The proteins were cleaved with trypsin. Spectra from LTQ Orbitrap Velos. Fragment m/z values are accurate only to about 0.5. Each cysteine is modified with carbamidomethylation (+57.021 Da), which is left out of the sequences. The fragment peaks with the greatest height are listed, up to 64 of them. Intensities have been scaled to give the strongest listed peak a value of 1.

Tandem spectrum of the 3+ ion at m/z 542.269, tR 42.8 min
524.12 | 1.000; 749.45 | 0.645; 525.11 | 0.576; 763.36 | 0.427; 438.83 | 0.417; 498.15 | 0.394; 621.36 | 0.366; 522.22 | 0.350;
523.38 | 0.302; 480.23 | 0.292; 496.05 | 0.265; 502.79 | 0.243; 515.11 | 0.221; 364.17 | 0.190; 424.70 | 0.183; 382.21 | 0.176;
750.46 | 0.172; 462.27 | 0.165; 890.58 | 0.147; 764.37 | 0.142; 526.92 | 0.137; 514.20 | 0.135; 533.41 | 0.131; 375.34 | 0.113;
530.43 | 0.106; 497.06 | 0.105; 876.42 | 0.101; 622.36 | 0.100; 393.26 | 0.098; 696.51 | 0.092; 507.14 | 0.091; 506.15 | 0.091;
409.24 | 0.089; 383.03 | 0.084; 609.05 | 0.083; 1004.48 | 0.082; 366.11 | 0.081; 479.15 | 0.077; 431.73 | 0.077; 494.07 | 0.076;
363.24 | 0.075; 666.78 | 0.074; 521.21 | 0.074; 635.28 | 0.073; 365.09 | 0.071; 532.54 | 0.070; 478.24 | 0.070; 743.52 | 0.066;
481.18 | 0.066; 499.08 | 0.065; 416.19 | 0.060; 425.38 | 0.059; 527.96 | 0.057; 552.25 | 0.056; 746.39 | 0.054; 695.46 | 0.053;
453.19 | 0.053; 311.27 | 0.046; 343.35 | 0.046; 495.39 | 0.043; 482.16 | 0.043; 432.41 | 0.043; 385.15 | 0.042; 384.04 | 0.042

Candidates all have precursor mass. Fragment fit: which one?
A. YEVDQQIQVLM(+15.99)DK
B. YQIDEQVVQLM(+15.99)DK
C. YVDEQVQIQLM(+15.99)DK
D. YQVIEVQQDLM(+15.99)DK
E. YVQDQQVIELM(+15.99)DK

Option A, YEVDQQIQVLM(+15.99)DK. Totals of matched b and y ions: 14 for A, 6 for B, 7 for C, 4 for D and 7 for E.

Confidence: 0.99
Interpreted peaks: 311.27 (y5^2), 364.17 (a3), 375.34 (y6^2), 382.21 (b6^2), 409.24 (y3), 431.73 (y7^2), 438.83 (b7^2), 496.05 (y8^2), 502.79 (b8^2), 507.14 (b4), 522.22 (y4), 552.25 (b9^2), 621.36 (y5), 622.36 (y5 13C), 635.28 (b5), 666.78 (y11^2), 749.45 (y6), 750.46 (y6 13C), 763.36 (b6), 764.37 (b6 13C), 876.42 (b7), 1004.48 (b8)